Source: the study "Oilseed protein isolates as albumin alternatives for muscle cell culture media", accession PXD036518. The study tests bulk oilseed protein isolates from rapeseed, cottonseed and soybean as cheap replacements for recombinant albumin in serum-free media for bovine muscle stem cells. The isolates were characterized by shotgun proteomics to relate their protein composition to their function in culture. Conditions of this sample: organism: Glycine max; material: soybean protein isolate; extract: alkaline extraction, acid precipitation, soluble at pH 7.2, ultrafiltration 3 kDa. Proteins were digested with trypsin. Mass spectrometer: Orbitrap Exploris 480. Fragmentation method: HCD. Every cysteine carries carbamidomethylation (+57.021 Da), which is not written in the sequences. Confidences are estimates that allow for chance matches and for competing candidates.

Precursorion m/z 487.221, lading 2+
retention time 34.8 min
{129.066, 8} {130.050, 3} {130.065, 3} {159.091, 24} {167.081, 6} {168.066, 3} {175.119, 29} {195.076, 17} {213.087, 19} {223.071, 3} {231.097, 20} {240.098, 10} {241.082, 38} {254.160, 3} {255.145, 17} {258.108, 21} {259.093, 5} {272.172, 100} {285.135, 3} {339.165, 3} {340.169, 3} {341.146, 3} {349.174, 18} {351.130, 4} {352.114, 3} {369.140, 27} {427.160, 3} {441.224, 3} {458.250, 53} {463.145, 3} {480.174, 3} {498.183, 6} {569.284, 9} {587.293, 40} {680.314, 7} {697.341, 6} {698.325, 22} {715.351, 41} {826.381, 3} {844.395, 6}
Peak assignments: {"y1": 175.12, "y2": 272.17, "y3": 458.25, "y4": 587.29, "y5": 715.35, "y6": 844.40, "b2": 259.09, "y2-H2O": 254.16, "y2-NH3": 255.15, "y3-NH3": 441.22, "y4-H2O": 569.28, "y5-H2O": 697.34, "y5-NH3": 698.33, "y5-H2O(2+)": 349.17, "y6-H2O": 826.38, "b2-H2O": 241.08, "b3-H2O": 369.14, "b4-H2O": 498.18, "a2": 231.10, "int EQ-H2O": 240.10, "int EQ": 258.11, "imm W": 159.09}
Likeliest peptide: EEQEWPR
ID confidence: high
Elemental formula: C42H60N12O15; Calculated monoisotopic mass: 972.4301 Da; Cleavages seen: 6 of 6; Measured neutral mass: 972.427 Da; Order not fixed by the main ion series: none